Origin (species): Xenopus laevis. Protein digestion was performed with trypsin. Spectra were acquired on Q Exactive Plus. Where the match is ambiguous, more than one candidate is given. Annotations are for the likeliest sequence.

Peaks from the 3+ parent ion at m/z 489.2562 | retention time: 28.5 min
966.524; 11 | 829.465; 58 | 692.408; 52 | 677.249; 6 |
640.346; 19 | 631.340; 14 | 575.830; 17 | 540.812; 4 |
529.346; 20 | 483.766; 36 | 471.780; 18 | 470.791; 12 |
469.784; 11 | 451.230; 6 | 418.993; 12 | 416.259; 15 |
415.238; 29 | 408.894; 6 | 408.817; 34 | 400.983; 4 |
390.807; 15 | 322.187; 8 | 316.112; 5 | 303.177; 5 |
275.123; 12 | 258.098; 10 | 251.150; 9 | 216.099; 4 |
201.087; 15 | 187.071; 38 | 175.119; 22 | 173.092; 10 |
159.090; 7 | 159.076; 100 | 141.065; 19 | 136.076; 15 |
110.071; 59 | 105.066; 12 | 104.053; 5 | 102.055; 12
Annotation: y1 at 175.119, y2 at 303.177, y3 at 416.259, y4 at 529.346, y5 at 692.408, y6 at 829.465, y6^2 at 415.238, y7 at 966.524, y7^2 at 483.766, y9^2 at 575.830, y10^2 at 640.346, b2 at 187.071, b3 at 316.112, y10-H2O^2 at 631.340, a2 at 159.076, internal AE-CO at 173.092, internal AE at 201.087, internal IH at 251.150, internal HH at 275.123, internal AIH at 322.187, internal EAIH at 451.230, Imm-E at 102.055, Imm-H at 110.071, Imm-Y at 136.076
Likeliest peptide: DAEAIHHYLLQR, 0.99
Modified residues: none; Formula: C65H100N20O19; Precursor mass error: -0.4 ppm; Share of listed intensity explained: 77%; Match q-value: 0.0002; Residues the ladder does not order: D1-A2, A4-I5